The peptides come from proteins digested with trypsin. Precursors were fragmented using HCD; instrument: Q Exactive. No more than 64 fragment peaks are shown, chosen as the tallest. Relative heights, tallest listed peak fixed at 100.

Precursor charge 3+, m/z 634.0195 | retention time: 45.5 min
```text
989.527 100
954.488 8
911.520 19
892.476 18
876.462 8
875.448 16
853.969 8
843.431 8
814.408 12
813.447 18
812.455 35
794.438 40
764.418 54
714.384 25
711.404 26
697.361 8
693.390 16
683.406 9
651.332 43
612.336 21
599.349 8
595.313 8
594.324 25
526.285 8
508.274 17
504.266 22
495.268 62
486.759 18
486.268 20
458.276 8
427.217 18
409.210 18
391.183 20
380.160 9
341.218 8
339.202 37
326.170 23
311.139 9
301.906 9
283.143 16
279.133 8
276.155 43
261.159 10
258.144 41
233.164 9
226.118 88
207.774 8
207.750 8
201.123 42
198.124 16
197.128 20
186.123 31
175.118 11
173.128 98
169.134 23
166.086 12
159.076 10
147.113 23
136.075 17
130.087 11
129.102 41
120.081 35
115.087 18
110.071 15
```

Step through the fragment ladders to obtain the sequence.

Precursor record: m/z 634.0195 | charge 3+ | neutral mass 1899.037 Da.

y ladder as read from the C-terminus, with water plus a proton (19.018) as the base:
y1 147.113: +128.095 = K
y2 276.155: +129.042 = E
y3 391.183: +115.028 = D
y4 504.266: +113.083 = L/I
y5 651.332: +147.066 = F
y6 764.418: +113.086 = L/I
y7 892.476: +128.058 = Q
y8 989.527: +97.051 = P
Whole peptide (MH+) minus the last y ion: 910.52 = a gap that this step does not resolve

b ladder (N-terminus first), start = proton (1.007):
b2 201.123: +200.116 = a gap that fits L/I + S, or T + V (order open)
b3 258.144: +57.021 = G
b(n) 711.404: +453.260 = a gap that this step does not resolve
b(n) 812.455: +101.051 = T
b(n) 911.520: +99.065 = V

These steps get as far as <200.116>G<453.260>TVPQLFLDEK, leaving the gaps open. Any L could be I.

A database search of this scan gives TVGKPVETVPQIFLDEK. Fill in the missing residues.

- TV: calculated 200.116, observed 200.116
- KPVE: calculated 453.259, observed 453.260
The whole peptide comes to 1899.035 Da, against 1899.037 measured.

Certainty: 95%
Peak annotations: 120.081 = imm F, 129.102 = y1-H2O, 130.087 = y1-NH3, 147.113 = y1, 169.134 = int(PV-CO), 173.128 = a2, 186.123 = int(GK), 197.128 = int(PV), 198.124 = int(PQ-CO), 201.123 = b2, 226.118 = int(PQ), 233.164 = int(IF-CO), 258.144 = b3, 261.159 = int(IF), 276.155 = y2, 326.170 = y5^2+, 339.202 = int(PQI), 391.183 = y3, 427.217 = int(PVET), 486.268 = y8-H2O^2+, 486.759 = y8-NH3^2+, 495.268 = y8^2+, 504.266 = y4, 526.285 = int(PVETV), 651.332 = y5, 683.406 = a7, 693.390 = b7-H2O, 711.404 = b7, 714.384 = int(PQIFLD), 764.418 = y6, 794.438 = b8-H2O, 812.455 = b8, 813.447 = y14-NH3^2+, 875.448 = y7-NH3, 892.476 = y7, 911.520 = b9, 989.527 = y8